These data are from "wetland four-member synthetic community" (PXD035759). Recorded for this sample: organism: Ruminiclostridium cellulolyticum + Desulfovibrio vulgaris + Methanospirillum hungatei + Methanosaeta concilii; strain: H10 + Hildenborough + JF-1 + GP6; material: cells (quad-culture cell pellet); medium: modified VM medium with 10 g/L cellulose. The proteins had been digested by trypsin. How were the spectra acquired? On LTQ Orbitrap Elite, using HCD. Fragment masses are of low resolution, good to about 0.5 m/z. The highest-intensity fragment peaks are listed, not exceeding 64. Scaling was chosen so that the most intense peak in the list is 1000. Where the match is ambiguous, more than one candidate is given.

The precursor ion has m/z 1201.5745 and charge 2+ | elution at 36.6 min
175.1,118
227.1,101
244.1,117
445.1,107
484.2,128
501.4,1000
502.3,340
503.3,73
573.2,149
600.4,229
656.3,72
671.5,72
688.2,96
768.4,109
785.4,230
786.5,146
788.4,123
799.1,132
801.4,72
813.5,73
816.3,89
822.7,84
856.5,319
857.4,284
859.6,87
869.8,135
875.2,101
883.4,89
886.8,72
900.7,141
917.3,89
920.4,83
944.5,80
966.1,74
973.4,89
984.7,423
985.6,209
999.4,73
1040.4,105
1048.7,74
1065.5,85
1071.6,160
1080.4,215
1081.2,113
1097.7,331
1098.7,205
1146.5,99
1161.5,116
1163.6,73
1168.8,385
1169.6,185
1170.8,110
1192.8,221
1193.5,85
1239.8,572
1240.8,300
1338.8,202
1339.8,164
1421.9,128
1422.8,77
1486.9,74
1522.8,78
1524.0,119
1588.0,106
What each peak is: 501.4 is y4+, 600.4 is y5+, 785.4 is y7+, 856.5 is y8+, 984.7 is y9+, 1097.7 is y10+, 1168.8 is y11+, 1239.8 is y12+, 1338.8 is y13+, 1080.4 is y19++, 244.1 is b2+, 688.2 is b5+, 816.3 is b6+, 917.3 is b7+, 1163.6 is b9+, 484.2 is y4-NH3+, 768.4 is y7-NH3+, 227.1 is b2-NH3+, 671.5 is b5-NH3+, 1146.5 is b9-NH3+, 788.4 is a6+, 1192.8 is precursor-H2O++, 502.3 is y4+ iso1, 786.5 is y7+ iso1, 985.6 is y9+ iso1, 1098.7 is y10+ iso1, 1169.6 is y11+ iso1, 1240.8 is y12+ iso1, 1339.8 is y13+ iso1
Likeliest peptide: QDPEW[Dioxidation]QTM[Oxidation]VAALQAGQVPTQR (prob. 0.80)